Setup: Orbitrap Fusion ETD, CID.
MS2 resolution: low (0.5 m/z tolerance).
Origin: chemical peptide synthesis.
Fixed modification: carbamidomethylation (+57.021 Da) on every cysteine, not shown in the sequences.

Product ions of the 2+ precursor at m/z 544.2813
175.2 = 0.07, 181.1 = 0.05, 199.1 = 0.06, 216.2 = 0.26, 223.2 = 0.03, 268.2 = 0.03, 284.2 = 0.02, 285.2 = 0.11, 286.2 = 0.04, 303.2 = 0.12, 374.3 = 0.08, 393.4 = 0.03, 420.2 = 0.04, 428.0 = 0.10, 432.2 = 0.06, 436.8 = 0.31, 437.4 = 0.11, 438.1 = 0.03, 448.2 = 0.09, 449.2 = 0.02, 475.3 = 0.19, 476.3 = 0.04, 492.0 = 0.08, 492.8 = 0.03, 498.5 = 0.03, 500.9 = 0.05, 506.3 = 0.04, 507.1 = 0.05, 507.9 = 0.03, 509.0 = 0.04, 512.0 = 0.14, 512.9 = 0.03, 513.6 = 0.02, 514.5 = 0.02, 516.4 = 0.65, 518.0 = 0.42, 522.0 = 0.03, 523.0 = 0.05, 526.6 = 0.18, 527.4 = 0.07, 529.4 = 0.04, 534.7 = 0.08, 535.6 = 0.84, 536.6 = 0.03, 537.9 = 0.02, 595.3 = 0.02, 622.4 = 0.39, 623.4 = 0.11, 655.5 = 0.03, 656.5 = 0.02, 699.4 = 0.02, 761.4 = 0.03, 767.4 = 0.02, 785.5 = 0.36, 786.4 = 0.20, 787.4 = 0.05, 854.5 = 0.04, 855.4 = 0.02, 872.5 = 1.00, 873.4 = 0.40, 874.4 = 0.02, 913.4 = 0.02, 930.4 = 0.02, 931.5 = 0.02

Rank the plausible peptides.
1. SQSYFTAKR | 99%

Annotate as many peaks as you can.
m/z 175.2: y1
m/z 199.1: b2-NH3
m/z 216.2: b2
m/z 285.2: b3-H2O
m/z 303.2: b3 or y2
m/z 374.3: y3
m/z 428.0: y7-H2O^2+
m/z 436.8: y7^2+
m/z 448.2: b4-H2O
m/z 475.3: y4
m/z 476.3: y4 isotope
m/z 492.0: y8-H2O^2+
m/z 535.6: parent-H2O^2+
m/z 595.3: b5-H2O
m/z 622.4: y5
m/z 623.4: y5 isotope
m/z 785.5: y6
m/z 786.4: y6 isotope
m/z 854.5: y7-H2O
m/z 872.5: y7
m/z 873.4: y7 isotope
m/z 913.4: b8

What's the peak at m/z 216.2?
Peak m/z 216.2 -> b2: the first 2 residues (SQ), charge 1+.

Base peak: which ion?
m/z 872.5 corresponds to y7, i.e. the last 7 residues (SYFTAKR), charge 1+.

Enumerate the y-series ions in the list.
y1, y3, y4, y5, y6 and y7.

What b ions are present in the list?
b2 and b8.